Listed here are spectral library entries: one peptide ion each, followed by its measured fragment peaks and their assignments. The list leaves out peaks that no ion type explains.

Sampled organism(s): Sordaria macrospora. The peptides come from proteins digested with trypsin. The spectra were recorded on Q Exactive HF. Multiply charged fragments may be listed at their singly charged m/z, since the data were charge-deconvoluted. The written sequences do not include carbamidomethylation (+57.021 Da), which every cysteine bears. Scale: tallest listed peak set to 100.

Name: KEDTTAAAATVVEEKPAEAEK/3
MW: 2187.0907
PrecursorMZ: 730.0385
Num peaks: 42
169.097 6 internal-PA
173.092 26 internal-TA
201.123 8 internal-TV
226.119 9 internal-TAA-H2O
229.117 6 internal-VE
240.134 28 b2-H2O
244.129 8 internal-TAA
258.144 16 b2
298.139 11 internal-PAE
347.195 13 y3
358.162 16 internal-VEE
369.179 13 internal-PAEA
373.170 9 b3
394.694 11 b8^2
442.227 9 y8-H2O^2
458.223 8 y4-H2O
486.254 6 internal-VEEK
506.752 9 y9-H2O^2
521.268 10 b11-H2O^2
547.269 7 y5
626.321 11 y6-H2O
644.327 100 y6
646.314 16 b6
700.861 9 y13^2
717.341 31 b7
771.907 8 y15^2
772.421 34 y7
788.377 29 b8
859.417 29 b9
901.465 33 y8
942.456 79 b10-H2O
960.463 44 b10
1012.493 11 y9-H2O
1030.504 68 y9
1041.526 10 b11-H2O
1059.529 25 b11
1129.573 85 y10
1228.645 9 y11
1329.671 16 y12
1400.713 8 y13
1714.884 7 y17
1930.942 15 y19
How sure: 99%